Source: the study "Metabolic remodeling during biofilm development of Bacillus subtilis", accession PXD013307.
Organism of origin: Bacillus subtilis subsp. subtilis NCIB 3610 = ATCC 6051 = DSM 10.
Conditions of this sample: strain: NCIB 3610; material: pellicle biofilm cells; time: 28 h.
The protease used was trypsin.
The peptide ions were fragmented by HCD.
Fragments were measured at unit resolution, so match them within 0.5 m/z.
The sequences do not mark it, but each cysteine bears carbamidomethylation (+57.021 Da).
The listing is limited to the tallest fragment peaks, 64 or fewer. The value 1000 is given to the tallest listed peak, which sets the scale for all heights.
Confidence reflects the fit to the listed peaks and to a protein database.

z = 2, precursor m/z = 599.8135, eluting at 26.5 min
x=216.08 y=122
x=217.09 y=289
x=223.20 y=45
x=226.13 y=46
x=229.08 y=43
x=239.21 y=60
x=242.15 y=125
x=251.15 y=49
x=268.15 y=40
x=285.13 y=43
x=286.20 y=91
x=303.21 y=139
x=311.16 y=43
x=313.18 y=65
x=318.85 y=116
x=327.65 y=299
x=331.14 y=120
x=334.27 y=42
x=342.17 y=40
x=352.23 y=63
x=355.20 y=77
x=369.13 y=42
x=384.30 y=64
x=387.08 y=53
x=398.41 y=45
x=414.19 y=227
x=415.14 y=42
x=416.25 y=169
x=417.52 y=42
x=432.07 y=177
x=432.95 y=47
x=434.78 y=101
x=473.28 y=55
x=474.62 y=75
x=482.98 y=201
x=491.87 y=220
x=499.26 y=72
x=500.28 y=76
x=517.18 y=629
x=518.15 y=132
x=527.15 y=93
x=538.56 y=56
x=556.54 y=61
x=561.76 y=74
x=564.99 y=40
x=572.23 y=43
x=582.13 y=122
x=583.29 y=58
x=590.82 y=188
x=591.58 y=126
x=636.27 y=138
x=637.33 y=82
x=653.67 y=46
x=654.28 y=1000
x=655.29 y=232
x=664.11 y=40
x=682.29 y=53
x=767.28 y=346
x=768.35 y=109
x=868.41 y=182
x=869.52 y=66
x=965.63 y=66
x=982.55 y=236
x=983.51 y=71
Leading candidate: SENTLHTIQR 99%
Chemical formula: C49H83N17O18
Theoretical neutral mass: 1197.6102 Da
Precursor error: +1.9 ppm
Backbone bonds with an ion: 7 of 9
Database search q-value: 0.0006
Taxon: Bacillus subtilis
Measured neutral mass: 1197.612 Da
Cleavage: one end was not made by the enzyme
Order not fixed by the main ion series: S1-E2, Q9-R10
Assigned peaks:
x=216.08 y=122 ?
x=217.09 y=289 b2
x=223.20 y=45 ?
x=226.13 y=46 ?
x=229.08 y=43 ?
x=239.21 y=60 ?
x=242.15 y=125 ?
x=251.15 y=49 ?
x=268.15 y=40 ?
x=285.13 y=43 y2-H2O
x=286.20 y=91 y2-NH3
x=303.21 y=139 y2
x=311.16 y=43 ?
x=313.18 y=65 b3-H2O
x=318.85 y=116 y5-H2O²⁺
x=327.65 y=299 y5²⁺
x=331.14 y=120 b3
x=334.27 y=42 ?
x=342.17 y=40 ?
x=352.23 y=63 ?
x=355.20 y=77 ?
x=369.13 y=42 ?
x=384.30 y=64 ?
x=387.08 y=53 ?
x=398.41 y=45 ?
x=414.19 y=227 b4-H2O
x=415.14 y=42 ?
x=416.25 y=169 y3
x=417.52 y=42 ?
x=432.07 y=177 b4
x=432.95 y=47 b4 M+1
x=434.78 y=101 y7²⁺
x=473.28 y=55 ?
x=474.62 y=75 ?
x=482.98 y=201 ?
x=491.87 y=220 y8²⁺
x=499.26 y=72 y4-H2O
x=500.28 y=76 y4-NH3
x=517.18 y=629 y4
x=518.15 y=132 y4 M+1
x=527.15 y=93 b5-H2O
x=538.56 y=56 ?
x=556.54 y=61 ?
x=561.76 y=74 ?
x=564.99 y=40 ?
x=572.23 y=43 ?
x=582.13 y=122 ?
x=583.29 y=58 ?
x=590.82 y=188 precursor-H2O²⁺
x=591.58 y=126 ?
x=636.27 y=138 y5-H2O
x=637.33 y=82 ?
x=653.67 y=46 ?
x=654.28 y=1000 y5
x=655.29 y=232 y5 M+1
x=664.11 y=40 b6-H2O
x=682.29 y=53 b6
x=767.28 y=346 y6
x=768.35 y=109 y6 M+1
x=868.41 y=182 y7
x=869.52 y=66 y7 M+1
x=965.63 y=66 ?
x=982.55 y=236 y8
x=983.51 y=71 y8 M+1